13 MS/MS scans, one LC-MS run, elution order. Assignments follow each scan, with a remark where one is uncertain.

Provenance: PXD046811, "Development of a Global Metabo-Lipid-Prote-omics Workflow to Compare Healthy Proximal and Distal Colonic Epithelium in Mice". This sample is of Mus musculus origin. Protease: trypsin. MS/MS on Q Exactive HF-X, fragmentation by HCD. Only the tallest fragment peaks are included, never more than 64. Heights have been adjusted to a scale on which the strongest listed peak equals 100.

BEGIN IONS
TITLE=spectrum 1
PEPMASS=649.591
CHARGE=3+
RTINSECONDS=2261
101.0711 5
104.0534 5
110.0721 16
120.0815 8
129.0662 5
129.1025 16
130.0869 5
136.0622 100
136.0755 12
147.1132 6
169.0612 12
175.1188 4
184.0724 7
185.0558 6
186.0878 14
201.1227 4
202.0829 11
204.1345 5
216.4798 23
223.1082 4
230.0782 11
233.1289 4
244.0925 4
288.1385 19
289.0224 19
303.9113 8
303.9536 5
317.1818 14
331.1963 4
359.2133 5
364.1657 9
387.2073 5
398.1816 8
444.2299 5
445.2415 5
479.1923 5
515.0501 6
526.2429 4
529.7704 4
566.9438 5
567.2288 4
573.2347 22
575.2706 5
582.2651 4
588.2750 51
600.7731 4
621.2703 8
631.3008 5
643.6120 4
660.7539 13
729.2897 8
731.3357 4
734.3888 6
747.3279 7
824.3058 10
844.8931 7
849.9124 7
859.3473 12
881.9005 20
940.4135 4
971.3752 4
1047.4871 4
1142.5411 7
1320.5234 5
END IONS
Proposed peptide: NDPYHPDHFNC[Carbamidomethyl]AN[Deamidated]C[Carbamidomethyl]GK
Est. probability: 0.95
Runners-up: NDPYHPDHFN[Deamidated]C[Carbamidomethyl]ANC[Carbamidomethyl]GK [0.05]
Mods: carbamidomethylation on C11, deamidation on N13 and carbamidomethylation on C14
Cleavages seen: 9 of 15
Peak labels under the best match: 110.0721 imm H; 120.0815 imm F; 129.1025 y1-18; 130.0869 y1-17; 136.0755 imm Y; 147.1132 y1; 202.0829 a2; 204.1345 y2; 230.0782 b2; 364.1657 y3; 398.1816 internal-PYH; 479.1923 y4; 573.2347 y14^3+; 660.7539 y11^2+; 729.2897 y12^2+; 747.3279 internal-PYHPDH; 824.3058 y7; 859.3473 y14^2+; 971.3752 y8; 1320.5234 y11

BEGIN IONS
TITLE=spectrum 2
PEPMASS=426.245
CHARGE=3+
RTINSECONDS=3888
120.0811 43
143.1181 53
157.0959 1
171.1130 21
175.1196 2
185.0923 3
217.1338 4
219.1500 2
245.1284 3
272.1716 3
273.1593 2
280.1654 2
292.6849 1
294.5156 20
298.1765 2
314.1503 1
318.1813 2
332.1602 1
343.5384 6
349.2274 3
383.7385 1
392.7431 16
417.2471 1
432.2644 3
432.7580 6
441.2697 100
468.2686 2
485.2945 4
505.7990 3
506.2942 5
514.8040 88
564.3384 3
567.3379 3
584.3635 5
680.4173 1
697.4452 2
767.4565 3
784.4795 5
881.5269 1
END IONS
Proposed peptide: M[Oxidation]KASGTVRRPR with an M+2 precursor
Est. probability: 0.65
Runners-up: -
Peak labels: 175.1196 y1; 272.1716 y2; 292.6849 y4^2+; 383.7385 y6-18^2+; 392.7431 y6^2+; 564.3384 y10^2+; 567.3379 y4-17; 584.3635 y4; 767.4565 y6-17; 784.4795 y6

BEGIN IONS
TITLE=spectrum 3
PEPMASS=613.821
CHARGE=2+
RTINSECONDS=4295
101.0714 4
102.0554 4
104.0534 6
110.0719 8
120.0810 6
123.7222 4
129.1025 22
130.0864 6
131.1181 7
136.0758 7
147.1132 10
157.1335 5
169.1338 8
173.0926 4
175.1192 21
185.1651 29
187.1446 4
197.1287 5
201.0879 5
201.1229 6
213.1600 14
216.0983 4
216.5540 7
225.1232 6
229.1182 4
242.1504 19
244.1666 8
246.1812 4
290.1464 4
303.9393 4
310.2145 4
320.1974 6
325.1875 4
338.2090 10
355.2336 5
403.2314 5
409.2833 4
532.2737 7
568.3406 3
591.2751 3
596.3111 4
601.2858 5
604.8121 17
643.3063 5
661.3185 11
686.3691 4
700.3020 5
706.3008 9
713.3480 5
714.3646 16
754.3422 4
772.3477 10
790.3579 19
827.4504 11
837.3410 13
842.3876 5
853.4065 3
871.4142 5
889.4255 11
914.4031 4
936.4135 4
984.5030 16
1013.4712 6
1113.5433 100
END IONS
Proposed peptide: IQ[Ammonia-loss]LVEEELDR
Est. probability: 0.40
Runners-up: -
Peak labels: 102.0554 imm E; 175.1192 y1; 185.1651 internal-LV-28; 197.1287 a2; 201.1229 internal-VE-28; 213.1600 internal-LV; 225.1232 b2; 229.1182 internal-VE; 290.1464 y2; 310.2145 a3; 320.1974 b3-18; 338.2090 b3; 403.2314 y3; 532.2737 y4; 604.8121 precursor-18^2+; 643.3063 y5-18; 661.3185 y5; 772.3477 y6-18; 790.3579 y6; 871.4142 y7-18; 889.4255 y7; 984.5030 y8-18; 1113.5433 y9

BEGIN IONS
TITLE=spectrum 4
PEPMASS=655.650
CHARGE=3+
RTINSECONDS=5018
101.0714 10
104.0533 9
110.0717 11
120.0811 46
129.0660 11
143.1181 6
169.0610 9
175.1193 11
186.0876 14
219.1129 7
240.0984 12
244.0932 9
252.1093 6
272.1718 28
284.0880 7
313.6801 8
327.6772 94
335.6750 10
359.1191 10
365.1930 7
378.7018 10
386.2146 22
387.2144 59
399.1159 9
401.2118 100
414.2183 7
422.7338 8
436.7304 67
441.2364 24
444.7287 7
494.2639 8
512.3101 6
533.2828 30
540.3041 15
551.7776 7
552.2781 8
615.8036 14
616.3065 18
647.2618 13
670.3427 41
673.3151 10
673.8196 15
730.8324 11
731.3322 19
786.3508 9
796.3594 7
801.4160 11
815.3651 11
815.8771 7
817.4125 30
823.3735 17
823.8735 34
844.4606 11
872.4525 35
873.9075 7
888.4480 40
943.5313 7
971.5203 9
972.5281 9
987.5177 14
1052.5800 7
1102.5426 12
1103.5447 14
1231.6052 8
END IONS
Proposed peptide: RFHVNFAVGQDDGADVAF
Est. probability: 0.85
Runners-up: -
Mods: none
Cleavages seen: 6 of 17
Peak labels: 101.0714 imm Q; 110.0717 imm H; 120.0811 imm F; 219.1129 y2-18; 244.0932 internal-DGA; 327.6772 b5^2+; 359.1191 internal-QDD; 401.2118 b6^2+; 436.7304 b7^2+; 441.2364 b3; 512.3101 a4; 540.3041 b4; 801.4160 b6; 844.4606 a7; 872.4525 b7; 943.5313 a8; 971.5203 b8; 972.5281 b8 isotope

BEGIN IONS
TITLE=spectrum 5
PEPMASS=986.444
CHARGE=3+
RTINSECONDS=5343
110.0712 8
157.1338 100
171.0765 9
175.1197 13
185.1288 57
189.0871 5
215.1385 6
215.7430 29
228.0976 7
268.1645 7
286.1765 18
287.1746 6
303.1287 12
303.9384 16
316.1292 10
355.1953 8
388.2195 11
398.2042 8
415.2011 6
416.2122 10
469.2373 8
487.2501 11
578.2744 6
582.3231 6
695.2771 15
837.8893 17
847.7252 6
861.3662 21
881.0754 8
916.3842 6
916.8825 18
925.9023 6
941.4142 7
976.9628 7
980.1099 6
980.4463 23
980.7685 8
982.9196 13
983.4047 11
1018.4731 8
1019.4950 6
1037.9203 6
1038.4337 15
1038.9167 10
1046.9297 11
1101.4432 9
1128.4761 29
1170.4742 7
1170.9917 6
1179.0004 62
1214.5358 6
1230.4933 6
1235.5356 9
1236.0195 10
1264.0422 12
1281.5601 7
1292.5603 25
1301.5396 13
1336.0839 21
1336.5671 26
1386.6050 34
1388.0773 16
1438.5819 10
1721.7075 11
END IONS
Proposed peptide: EGGWDSVQDWM[Oxidation]DVLSGGEKQRMAMAR with an M+2 precursor
Est. probability: 0.20
Runners-up: EGGWDSVQDWMDVLSGGEKQRM[Oxidation]AMAR with an M+2 precursor [0.15]; EGGWDSVQDWMDVLSGGEKQRMAM[Oxidation]AR with an M+2 precursor [0.10]
Peak labels under the best match: 175.1197 y1; 980.1099 precursor-17^3+; 980.4463 precursor-17^3+ isotope; 1038.4337 b19-17^2+; 1046.9297 b19^2+; 1281.5601 b23-17^2+; 1721.7075 b15

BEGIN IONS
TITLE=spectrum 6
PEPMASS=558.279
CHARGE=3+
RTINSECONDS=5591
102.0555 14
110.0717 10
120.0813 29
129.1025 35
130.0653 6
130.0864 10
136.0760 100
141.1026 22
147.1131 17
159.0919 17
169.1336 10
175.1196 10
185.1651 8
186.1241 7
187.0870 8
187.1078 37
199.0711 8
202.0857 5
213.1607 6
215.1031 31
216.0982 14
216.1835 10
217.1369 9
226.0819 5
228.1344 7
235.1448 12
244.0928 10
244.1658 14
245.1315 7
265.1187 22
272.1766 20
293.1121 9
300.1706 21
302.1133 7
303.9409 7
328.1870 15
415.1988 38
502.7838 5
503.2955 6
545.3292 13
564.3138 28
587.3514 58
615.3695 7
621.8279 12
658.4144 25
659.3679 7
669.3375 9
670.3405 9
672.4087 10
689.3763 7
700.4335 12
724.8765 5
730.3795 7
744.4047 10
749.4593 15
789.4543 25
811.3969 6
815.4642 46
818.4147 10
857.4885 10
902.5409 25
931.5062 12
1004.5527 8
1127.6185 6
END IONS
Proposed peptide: NEWDPVIEWAEKR with an M+1 precursor
Est. probability: 0.90
Runners-up: -
Mods: none
Cleavages seen: 8 of 12
Peak labels: 102.0555 imm E; 159.0919 imm W; 175.1196 y1; 216.0982 a2; 226.0819 b2-18; 244.0928 b2; 503.2955 y4; 564.3138 y9^2+; 621.8279 y10^2+; 689.3763 y5; 818.4147 y6; 931.5062 y7; 1127.6185 y9

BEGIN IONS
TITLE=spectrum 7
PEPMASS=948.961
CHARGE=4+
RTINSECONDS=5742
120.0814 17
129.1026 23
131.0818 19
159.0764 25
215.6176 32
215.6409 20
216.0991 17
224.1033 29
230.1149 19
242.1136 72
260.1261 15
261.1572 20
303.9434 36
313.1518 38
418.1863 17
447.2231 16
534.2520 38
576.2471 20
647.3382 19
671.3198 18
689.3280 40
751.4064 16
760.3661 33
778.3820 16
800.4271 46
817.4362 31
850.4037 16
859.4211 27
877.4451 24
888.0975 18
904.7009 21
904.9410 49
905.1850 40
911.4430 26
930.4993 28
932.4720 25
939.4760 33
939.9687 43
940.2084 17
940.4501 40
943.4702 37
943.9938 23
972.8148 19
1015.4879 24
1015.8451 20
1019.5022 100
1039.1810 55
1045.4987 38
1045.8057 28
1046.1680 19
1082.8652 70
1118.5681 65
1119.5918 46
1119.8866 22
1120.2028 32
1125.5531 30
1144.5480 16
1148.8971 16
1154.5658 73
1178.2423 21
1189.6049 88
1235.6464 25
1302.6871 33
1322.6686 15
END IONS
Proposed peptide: GTTASQMAQALALDKC[Carbamidomethyl]SGNGGGDVHQGFQSLLTEVNK with an M+2 precursor
Est. probability: 0.40
Runners-up: GTTASQMAQALALDKC[Carbamidomethyl]SGN[Deamidated]GGGDVHQGFQSLLTEVNK with an M+1 precursor [0.15]
Peak labels under the best match: 120.0814 imm F; 129.1026 y1-18; 131.0818 y2^2+; 159.0764 b2; 242.1136 b3-18; 260.1261 b3; 261.1572 y2; 313.1518 b4-18; 418.1863 b5; 800.4271 y14^2+; 877.4451 y16-18^2+; 943.4702 y18^2+; 1144.5480 b34^3+; 1235.6464 y11

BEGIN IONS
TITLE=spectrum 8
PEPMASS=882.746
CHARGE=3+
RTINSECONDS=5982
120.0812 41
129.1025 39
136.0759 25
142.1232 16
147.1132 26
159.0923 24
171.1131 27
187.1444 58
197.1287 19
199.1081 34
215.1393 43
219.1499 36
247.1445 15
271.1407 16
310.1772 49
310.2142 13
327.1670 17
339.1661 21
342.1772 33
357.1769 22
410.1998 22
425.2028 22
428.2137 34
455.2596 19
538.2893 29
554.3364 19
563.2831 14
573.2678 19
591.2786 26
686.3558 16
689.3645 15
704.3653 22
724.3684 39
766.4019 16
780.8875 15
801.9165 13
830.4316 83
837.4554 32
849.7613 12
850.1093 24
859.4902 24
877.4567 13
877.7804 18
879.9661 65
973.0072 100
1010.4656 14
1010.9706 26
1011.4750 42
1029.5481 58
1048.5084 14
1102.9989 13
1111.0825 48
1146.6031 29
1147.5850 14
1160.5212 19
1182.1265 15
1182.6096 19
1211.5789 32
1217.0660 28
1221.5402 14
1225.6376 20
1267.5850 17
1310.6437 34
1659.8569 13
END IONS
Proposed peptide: VFGTGYPSLATMTVSDWYEQHQ[Deamidated]K
Est. probability: 0.35
Runners-up: VFGTGYPSLATMTVSDWYEQ[Deamidated]HQK [0.20]
Peak labels under the best match: 120.0812 imm F; 129.1025 y1-18; 136.0759 imm Y; 147.1132 y1; 159.0923 imm W; 219.1499 a2; 247.1445 b2; 271.1407 y4^2+; 1011.4750 y17^2+

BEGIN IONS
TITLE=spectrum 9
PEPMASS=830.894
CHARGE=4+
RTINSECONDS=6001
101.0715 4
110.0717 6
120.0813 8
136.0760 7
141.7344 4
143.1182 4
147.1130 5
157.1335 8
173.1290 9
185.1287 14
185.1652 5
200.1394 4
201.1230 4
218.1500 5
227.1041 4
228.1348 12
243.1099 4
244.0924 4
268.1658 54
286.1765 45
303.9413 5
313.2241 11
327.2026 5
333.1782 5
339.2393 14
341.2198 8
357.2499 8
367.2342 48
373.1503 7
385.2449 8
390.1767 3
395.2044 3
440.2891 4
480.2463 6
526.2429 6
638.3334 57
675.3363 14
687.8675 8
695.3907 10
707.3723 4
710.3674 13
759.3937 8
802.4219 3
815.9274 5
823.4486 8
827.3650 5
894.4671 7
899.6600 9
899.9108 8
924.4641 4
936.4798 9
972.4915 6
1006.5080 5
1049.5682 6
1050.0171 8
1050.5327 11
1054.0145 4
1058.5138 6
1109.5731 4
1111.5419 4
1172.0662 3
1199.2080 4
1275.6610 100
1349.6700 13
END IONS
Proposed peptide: QNFMTIDQDQSGTVEHHELSQAIALMGYR with an M+1 precursor
Est. probability: 0.90
Runners-up: -
Mods: none
Cleavages seen: 10 of 28
Peak labels: 101.0715 a1; 110.0717 imm H; 120.0813 imm F; 136.0760 imm Y; 243.1099 b2; 373.1503 b3-17; 390.1767 b3; 395.2044 y3; 526.2429 y4; 710.3674 y6; 823.4486 y7; 1006.5080 y18^2+; 1050.0171 y19^2+; 1109.5731 y10; 1349.6700 y24^2+

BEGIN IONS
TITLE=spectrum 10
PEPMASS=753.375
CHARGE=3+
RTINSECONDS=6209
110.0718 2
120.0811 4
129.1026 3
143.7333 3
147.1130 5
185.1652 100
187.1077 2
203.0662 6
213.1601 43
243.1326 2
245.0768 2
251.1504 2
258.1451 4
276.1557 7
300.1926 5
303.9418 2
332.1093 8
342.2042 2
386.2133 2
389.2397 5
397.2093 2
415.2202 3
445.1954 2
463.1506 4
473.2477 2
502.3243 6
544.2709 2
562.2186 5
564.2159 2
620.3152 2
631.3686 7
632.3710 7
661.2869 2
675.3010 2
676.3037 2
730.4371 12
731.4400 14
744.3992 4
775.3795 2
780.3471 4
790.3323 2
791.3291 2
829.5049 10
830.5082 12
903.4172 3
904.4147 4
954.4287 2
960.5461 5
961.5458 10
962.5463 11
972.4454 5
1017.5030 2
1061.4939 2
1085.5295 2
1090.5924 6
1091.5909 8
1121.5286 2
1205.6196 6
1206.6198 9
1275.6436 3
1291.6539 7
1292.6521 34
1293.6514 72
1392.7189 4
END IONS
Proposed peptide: unidentified

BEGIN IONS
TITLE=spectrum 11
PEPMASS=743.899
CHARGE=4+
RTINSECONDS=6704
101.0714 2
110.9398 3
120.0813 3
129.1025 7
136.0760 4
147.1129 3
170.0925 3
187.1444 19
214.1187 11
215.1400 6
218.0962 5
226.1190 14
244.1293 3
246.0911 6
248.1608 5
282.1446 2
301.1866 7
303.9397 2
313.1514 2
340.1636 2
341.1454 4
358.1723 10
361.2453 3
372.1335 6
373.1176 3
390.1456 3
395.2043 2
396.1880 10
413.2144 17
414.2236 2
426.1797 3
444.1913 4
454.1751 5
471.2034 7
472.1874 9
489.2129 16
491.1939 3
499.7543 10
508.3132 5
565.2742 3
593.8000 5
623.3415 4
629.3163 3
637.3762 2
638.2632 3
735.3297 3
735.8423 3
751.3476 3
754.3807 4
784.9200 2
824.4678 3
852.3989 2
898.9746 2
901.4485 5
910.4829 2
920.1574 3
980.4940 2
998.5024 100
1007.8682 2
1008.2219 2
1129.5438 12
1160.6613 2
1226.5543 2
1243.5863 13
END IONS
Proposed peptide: TLTDLKLDYLDLYLIHW[Dioxidation]PQGLQPGK
Est. probability: 0.35
Runners-up: -
Peak labels: 101.0714 imm Q; 129.1025 y1-18; 136.0760 imm Y; 147.1129 y1; 187.1444 a2; 215.1400 b2; 301.1866 y3; 784.9200 y13^2+; 824.4678 y8; 898.9746 y15^2+; 920.1574 y23^3+

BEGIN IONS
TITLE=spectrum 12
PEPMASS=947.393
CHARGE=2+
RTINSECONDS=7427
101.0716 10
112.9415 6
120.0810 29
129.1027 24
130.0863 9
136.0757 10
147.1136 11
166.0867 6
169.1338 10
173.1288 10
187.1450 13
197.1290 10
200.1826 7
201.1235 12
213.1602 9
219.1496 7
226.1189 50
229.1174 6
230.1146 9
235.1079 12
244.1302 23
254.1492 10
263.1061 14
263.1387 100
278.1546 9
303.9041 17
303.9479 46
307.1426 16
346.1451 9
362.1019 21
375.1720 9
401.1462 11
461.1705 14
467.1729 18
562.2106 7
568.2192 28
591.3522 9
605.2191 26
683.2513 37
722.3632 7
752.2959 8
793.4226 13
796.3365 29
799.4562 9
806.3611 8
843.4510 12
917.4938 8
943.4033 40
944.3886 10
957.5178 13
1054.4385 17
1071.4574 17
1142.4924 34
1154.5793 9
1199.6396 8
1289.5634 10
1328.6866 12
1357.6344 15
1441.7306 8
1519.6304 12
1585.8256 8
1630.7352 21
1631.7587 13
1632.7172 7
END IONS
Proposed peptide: [Carbamyl]-TVMDDFAQFLDTC[Carbamidomethyl]C[Carbamidomethyl]K
Est. probability: 0.90
Runners-up: -
Mods: carbamylation on the N-terminus, carbamidomethylation on C13 and carbamidomethylation on C14
Cleavages seen: 12 of 14
Peak labels: 101.0716 imm Q; 120.0810 imm F; 129.1027 y1-18; 130.0863 y1-17; 147.1136 y1; 201.1235 internal-LD-28; 226.1189 b2-18; 229.1174 internal-LD; 244.1302 b2; 307.1426 y2; 346.1451 internal-VMD; 362.1019 internal-MDD; 375.1720 b3; 461.1705 internal-VMDD; 467.1729 y3; 568.2192 y4; 605.2191 b5; 683.2513 y5; 752.2959 b6; 796.3365 y6; 943.4033 y7; 1054.4385 y8-17; 1071.4574 y8; 1142.4924 y9; 1289.5634 y10; 1519.6304 y12

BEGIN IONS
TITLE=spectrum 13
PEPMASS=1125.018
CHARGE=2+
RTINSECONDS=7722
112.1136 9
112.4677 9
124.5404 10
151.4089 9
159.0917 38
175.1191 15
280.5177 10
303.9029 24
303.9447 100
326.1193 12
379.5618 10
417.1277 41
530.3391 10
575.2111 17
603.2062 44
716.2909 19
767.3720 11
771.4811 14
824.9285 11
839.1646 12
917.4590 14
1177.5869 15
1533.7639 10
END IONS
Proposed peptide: C[Pyro-carbamidomethyl]C[Carbamidomethyl]LWIQDLC[Carbamidomethyl]MDLQNLKR
Est. probability: 0.40
Runners-up: -
Peak labels: 159.0917 imm W; 175.1191 y1; 417.1277 b3; 530.3391 y4; 575.2111 a4; 603.2062 b4; 716.2909 b5; 767.3720 y12^2+; 771.4811 y6; 1177.5869 y9; 1533.7639 y12